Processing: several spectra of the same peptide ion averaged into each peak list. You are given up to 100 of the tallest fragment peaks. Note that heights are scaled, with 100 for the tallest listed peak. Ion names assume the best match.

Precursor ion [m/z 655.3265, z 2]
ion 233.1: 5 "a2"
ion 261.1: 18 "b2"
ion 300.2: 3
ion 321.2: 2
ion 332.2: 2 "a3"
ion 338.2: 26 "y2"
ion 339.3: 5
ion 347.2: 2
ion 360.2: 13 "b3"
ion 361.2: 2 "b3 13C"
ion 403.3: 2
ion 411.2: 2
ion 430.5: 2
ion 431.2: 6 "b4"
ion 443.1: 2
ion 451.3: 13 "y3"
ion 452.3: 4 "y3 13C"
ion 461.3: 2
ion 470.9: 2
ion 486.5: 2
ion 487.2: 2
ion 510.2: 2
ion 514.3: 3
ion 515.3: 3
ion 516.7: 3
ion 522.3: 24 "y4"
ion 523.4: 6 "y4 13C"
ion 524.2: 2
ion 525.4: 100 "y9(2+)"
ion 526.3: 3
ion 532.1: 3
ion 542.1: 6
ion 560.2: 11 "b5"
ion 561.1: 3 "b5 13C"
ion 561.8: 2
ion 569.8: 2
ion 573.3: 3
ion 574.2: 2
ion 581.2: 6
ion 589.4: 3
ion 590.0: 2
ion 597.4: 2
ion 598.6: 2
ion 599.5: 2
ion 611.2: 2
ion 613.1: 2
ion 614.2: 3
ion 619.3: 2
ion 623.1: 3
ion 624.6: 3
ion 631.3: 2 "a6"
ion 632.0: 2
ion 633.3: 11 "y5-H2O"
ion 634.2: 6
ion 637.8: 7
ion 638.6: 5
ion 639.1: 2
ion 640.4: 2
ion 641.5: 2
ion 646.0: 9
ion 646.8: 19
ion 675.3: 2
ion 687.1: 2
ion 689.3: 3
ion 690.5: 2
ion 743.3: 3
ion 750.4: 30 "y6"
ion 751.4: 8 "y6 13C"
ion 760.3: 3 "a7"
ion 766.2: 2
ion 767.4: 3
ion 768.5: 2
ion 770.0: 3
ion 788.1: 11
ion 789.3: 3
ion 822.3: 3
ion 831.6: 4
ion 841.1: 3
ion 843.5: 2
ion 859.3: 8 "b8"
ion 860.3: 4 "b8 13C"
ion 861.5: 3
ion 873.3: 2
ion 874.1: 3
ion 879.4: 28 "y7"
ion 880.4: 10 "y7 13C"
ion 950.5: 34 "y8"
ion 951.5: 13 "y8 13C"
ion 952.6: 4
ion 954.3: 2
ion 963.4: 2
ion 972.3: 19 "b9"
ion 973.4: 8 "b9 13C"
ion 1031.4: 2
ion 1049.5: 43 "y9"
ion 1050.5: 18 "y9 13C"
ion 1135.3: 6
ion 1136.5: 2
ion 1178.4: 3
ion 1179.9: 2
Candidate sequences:
1) MEVAEVEALYR - high
Modifications: none | Elemental formula: C57H92N14O19S | Monoisotopic mass: 1308.6384 Da | Explained intensity: 68% | Protein's organism: Escherichia coli | Order not shown by the fragments: M1-E2, V6-E7, Y10-R11

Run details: organism=Escherichia coli. The method of fragmentation was CID. Low-resolution MS/MS; allow 0.5 m/z on fragment masses.